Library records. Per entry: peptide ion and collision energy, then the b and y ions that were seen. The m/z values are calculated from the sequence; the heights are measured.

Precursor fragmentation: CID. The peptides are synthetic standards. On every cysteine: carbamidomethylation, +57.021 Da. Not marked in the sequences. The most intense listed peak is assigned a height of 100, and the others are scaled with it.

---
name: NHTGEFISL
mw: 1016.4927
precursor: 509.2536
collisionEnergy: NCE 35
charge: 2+
mz_array: [219.1339, 252.1091, 332.2180, 400.1903, 443.7063, 479.2864, 539.2208, 686.2892, 766.3981, 799.3734, 886.4053]
intensity_array: [55, 1, 4, 11, 57, 5, 6, 12, 1, 100, 20]
ion: ["y2+", "b2+", "y3+", "b7++", "b8++", "y4+", "b5+", "b6+", "y7+", "b7+", "b8+"]

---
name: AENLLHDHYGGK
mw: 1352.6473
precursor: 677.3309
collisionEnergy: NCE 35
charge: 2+
mz_array: [201.0870, 204.1343, 261.1557, 315.1299, 339.6821, 407.1855, 424.2191, 428.2140, 463.7276, 465.7250, 520.2696, 541.2980, 547.2567, 561.2780, 575.7675, 577.2911, 604.2782, 641.8124, 793.3839, 813.3638, 926.4479, 930.4428, 1039.5320, 1093.5061, 1150.5276, 1153.5748, 1207.5491]
intensity_array: [3, 1, 12, 19, 3, 5, 28, 22, 4, 2, 7, 14, 6, 55, 7, 39, 10, 6, 36, 100, 47, 25, 8, 17, 7, 5, 4]
ion: ["b2+", "y2+", "y3+", "b3+", "b6++", "y7++", "y4+", "b4+", "y8++", "b8++", "y9++", "b5+", "b9++", "y5+", "b10++", "y10++", "b11++", "y11++", "b7+", "y7+", "y8+", "b8+", "y9+", "b9+", "b10+", "y10+", "b11+"]

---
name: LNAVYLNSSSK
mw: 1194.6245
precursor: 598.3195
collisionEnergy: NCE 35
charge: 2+
mz_array: [228.1343, 234.1448, 299.1714, 321.1768, 398.2398, 408.2089, 522.2518, 541.7775, 561.3031, 635.3359, 674.3872, 788.4301, 798.3992, 875.4622, 897.4677, 962.4942, 968.5048, 1082.5476]
intensity_array: [18, 1, 26, 2, 18, 6, 15, 2, 8, 24, 6, 2, 100, 1, 28, 1, 36, 3]
ion: ["b2+", "y2+", "b3+", "y3+", "b4+", "y4+", "y5+", "y10++", "b5+", "y6+", "b6+", "b7+", "y7+", "b8+", "y8+", "b9+", "y9+", "y10+"]

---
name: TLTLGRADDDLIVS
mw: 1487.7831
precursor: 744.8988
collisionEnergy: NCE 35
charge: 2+
mz_array: [318.2024, 586.3013, 587.3091, 637.8329, 642.3933, 642.8433, 661.3403, 692.3776, 694.3750, 713.4304, 828.4574, 943.4843, 1058.5112, 1060.5270, 1171.5953, 1173.6110, 1274.6587, 1284.6794]
intensity_array: [1, 18, 1, 3, 4, 90, 1, 100, 2, 2, 2, 3, 2, 1, 23, 2, 1, 36]
ion: ["y3+", "b11++", "y11++", "y12++", "b6+", "b12++", "y6+", "b13++", "y13++", "b7+", "b8+", "b9+", "b10+", "y10+", "b11+", "y11+", "y12+", "b12+"]

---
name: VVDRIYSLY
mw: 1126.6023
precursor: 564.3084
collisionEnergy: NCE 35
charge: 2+
mz_array: [182.0812, 199.1441, 295.1652, 382.1973, 417.2294, 465.2400, 470.2722, 473.7715, 514.7742, 545.2606, 583.3562, 658.3447, 746.4196, 814.4457, 833.4516, 929.4727, 946.5356]
intensity_array: [26, 3, 14, 17, 5, 24, 4, 34, 1, 11, 16, 2, 55, 1, 28, 25, 100]
ion: ["y1+", "b2+", "y2+", "y3+", "b7++", "y7++", "b4+", "b8++", "y8++", "y4+", "b5+", "y5+", "b6+", "y6+", "b7+", "y7+", "b8+"]